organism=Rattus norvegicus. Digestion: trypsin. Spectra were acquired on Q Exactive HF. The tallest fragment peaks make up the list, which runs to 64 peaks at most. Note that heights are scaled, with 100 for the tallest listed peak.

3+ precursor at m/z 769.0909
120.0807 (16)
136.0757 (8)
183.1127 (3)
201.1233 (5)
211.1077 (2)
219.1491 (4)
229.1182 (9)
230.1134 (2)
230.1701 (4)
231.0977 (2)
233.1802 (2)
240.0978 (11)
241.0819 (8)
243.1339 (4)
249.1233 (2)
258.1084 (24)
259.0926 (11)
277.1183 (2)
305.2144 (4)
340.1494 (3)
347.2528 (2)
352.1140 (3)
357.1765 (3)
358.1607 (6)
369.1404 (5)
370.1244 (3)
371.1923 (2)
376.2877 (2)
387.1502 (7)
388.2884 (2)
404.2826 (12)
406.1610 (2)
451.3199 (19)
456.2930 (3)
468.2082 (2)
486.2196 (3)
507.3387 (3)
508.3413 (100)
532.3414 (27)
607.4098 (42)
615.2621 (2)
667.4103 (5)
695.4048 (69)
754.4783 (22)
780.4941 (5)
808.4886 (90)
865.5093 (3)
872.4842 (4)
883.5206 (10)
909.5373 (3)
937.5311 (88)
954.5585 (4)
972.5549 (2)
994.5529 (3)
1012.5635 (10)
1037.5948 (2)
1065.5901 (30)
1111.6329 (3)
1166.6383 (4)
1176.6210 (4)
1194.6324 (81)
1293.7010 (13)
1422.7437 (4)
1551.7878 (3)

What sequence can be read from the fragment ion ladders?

For precursor m/z 769.0909 and charge 3+: neutral mass 2304.251 Da.

y ladder, read from the C-terminal end, beginning with water plus a proton (19.018):
y1 451.3199: +432.3021 = K(+304.21)
y2 508.3413: +57.0214 = G
y3 607.4098: +99.0685 = V
y4 754.4783: +147.0685 = F
y5 883.5206: +129.0423 = E
y6 1012.5635: +129.0429 = E
y7 1111.6329: +99.0694 = V
Final y -> MH+: 1193.63 = an unresolved gap

We read the b series from the N-terminus, starting from a proton (1.007):
b1 404.2826: +403.2753 = V with the terminal +304.21
b2 532.3414: +128.0588 = Q
b3 695.4048: +163.0634 = Y
b4 808.4886: +113.0838 = L/I
b5 937.5311: +129.0425 = E
b6 1065.5901: +128.0590 = Q
b7 1194.6324: +129.0423 = E
b8 1293.7010: +99.0686 = V
b9 1422.7437: +129.0427 = E
b10 1551.7878: +129.0441 = E

The peptide in the match is [+304.2071]-VQYLEQEVEEFVGK[+304.2071], at 2304.250 Da by calculation. The masses do not tell L from I, so that choice is not read from the ladders.

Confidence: very high
Fragment matches:
m/z 120.08: imm(F)
m/z 136.08: imm(Y)
m/z 201.12: internal-EV-CO
m/z 211.11: internal-EV-H2O
m/z 229.12: internal-EV
m/z 230.11: internal-EQ-CO
m/z 231.10: internal-EE-CO
m/z 240.10: internal-EQ-H2O
m/z 241.08: internal-EE-H2O
m/z 243.13: internal-LE
m/z 249.12: internal-EF-CO
m/z 258.11: internal-EQ
m/z 259.09: internal-EE
m/z 277.12: internal-EF
m/z 305.21: intact tag
m/z 340.15: internal-EVE-H2O
m/z 357.18: internal-QEV
m/z 358.16: internal-EVE
m/z 369.14: internal-EQE-H2O
m/z 371.19: internal-LEQ
m/z 376.29: a1
m/z 387.15: internal-EQE
m/z 404.28: b1
m/z 406.16: internal-EEF
m/z 451.32: y1
m/z 486.22: internal-EQEV
m/z 508.34: y2
m/z 532.34: b2
m/z 607.41: y3
m/z 667.41: a3
m/z 695.40: b3
m/z 754.48: y4
m/z 780.49: a4
m/z 808.49: b4
m/z 865.51: y5-H2O
m/z 883.52: y5
m/z 909.54: a5
m/z 937.53: b5
m/z 994.55: y6-H2O
m/z 1012.56: y6
m/z 1037.59: a6
m/z 1065.59: b6
m/z 1111.63: y7
m/z 1166.64: a7
m/z 1176.62: b7-H2O
m/z 1194.63: b7
m/z 1293.70: b8
m/z 1422.74: b9
m/z 1551.79: b10